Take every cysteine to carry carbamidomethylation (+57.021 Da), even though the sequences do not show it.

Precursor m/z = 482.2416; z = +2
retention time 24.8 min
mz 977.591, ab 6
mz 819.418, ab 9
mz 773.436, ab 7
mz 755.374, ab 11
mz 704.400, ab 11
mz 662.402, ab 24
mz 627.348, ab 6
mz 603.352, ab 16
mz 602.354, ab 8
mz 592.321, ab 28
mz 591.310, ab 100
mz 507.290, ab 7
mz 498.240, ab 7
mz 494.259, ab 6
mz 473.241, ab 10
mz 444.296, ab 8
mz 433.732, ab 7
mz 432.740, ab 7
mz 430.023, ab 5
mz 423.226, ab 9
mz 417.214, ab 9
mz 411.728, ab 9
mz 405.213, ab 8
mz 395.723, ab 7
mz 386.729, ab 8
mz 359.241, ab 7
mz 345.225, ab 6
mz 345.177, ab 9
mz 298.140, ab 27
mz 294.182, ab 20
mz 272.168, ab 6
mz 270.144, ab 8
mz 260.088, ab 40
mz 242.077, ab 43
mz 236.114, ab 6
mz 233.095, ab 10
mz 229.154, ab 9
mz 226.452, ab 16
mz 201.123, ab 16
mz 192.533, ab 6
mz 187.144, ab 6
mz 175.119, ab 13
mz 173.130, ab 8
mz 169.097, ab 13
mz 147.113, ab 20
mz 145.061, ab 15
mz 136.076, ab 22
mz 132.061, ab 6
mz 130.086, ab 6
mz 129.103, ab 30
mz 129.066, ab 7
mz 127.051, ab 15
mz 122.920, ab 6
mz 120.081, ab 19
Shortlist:
1. GSDLPAEFK | 0.99
Modified residues: none; Elemental formula: C43H66N10O15; Theoretical neutral mass: 962.4709 Da; Error: -2.3 ppm; Intensity explained: 54%; Cleavages seen: 7 of 8; Neutral mass: 962.469 Da
Assigned peaks:
120.081: imm. F
127.051: b2-H2O
129.103: y1-H2O
130.086: y1-NH3
145.061: b2
147.113: y1
169.097: internal PA
242.077: b3-H2O
260.088: b3
294.182: y2
298.140: internal PAE
405.213: y3-H2O
423.226: y3
473.241: p-H2O²⁺
494.259: y4
591.310: y5
704.400: y6
819.418: y7

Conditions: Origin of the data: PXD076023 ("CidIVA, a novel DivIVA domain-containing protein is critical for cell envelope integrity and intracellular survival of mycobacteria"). Recorded for this sample: organism: Mycobacterium smegmatis; material: cell lysate immunoprecipitate; treatment: anti-FLAG pull-down; time: 12 h growth. Peptides were generated by digestion with trypsin. The spectra come from orbitrap, and fragmentation was by HCD.